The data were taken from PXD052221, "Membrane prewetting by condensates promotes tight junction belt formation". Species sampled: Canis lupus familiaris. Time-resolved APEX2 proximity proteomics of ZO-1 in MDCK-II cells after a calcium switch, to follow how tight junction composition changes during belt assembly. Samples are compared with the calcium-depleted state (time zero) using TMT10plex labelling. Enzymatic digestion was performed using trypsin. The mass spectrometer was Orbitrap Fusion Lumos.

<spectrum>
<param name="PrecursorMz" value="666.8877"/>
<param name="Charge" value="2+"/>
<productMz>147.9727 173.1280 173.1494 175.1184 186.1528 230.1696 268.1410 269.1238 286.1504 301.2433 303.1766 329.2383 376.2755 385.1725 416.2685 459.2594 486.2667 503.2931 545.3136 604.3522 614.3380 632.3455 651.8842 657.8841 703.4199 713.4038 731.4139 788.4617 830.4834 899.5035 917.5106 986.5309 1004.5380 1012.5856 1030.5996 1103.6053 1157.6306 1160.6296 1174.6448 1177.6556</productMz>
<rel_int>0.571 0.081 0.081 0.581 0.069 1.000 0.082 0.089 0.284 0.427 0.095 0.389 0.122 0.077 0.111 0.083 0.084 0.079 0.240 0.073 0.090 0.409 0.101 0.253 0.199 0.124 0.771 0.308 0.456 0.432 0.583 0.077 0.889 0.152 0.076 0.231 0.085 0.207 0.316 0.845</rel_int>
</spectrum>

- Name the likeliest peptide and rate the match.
  [+229.1629]-VSESVVSIQR
How sure: 0.99

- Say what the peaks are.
  175.1184 y1
303.1766 y2
503.2931 y4
788.4617 y7
459.2594 y8++
1004.5380 y9
329.2383 b1
416.2685 b2
545.3136 b3
632.3455 b4
731.4139 b5
830.4834 b6
917.5106 b7
1030.5996 b8
286.1504 y2-NH3
486.2667 y4-NH3
986.5309 y9-H2O
614.3380 b4-H2O
713.4038 b5-H2O
899.5035 b7-H2O
1012.5856 b8-H2O
301.2433 a1
604.3522 a4
703.4199 a5
657.8841 p-H2O++
230.1696 cleaved tag

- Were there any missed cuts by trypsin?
  The peptide contains none.

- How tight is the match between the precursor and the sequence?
  -0.2 ppm, based on a calculated m/z of 666.8879.

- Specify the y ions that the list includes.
  y1, y2, y4, y7, y8 and y9.